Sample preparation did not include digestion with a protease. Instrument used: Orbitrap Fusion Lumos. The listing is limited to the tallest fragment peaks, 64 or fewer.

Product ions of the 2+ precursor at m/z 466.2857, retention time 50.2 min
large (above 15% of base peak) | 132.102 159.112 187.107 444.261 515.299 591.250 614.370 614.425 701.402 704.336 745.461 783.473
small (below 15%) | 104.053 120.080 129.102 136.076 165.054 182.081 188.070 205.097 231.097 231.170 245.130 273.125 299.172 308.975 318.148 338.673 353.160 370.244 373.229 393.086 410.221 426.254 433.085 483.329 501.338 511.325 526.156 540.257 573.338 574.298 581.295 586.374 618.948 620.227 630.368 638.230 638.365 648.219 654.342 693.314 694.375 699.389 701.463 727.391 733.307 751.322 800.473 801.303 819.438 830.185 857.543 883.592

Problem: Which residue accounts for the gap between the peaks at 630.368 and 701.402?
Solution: The peaks are 71.034 apart, matching alanine (A) with residue mass 71.037.

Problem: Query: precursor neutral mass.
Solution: It comes to 930.557 Da, via (m/z − 1.00728) × 2.

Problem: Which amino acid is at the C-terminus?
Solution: L/I, leucine or isoleucine.

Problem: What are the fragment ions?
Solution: 132.10 = y1 +L, 231.17 = y2 +V, 501.34 = y5 +KAA, 614.43 = y6 +L, 745.46 = y7 +M, 373.23 = y7 2+, 187.11 = b2 +SV, 318.15 = b3 +M, 630.37 = b6 +LKA, 701.40 = b7 +A, 800.47 = b8 +V, 159.11 = a2, 245.13 = int(ML), 370.24 = int(KAAV), 444.26 = int(MLKA), 104.05 = imm. M

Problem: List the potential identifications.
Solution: SVMLKAAVL
Certainty: firm

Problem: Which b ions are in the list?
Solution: b2, b3, b6, b7 and b8.

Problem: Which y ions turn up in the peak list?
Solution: y1, y2, y5, y6 and y7.

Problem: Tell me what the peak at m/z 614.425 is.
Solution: The peak at m/z 614.425 is assigned to y6, which represents the last 6 residues (LKAAVL), charge 1+.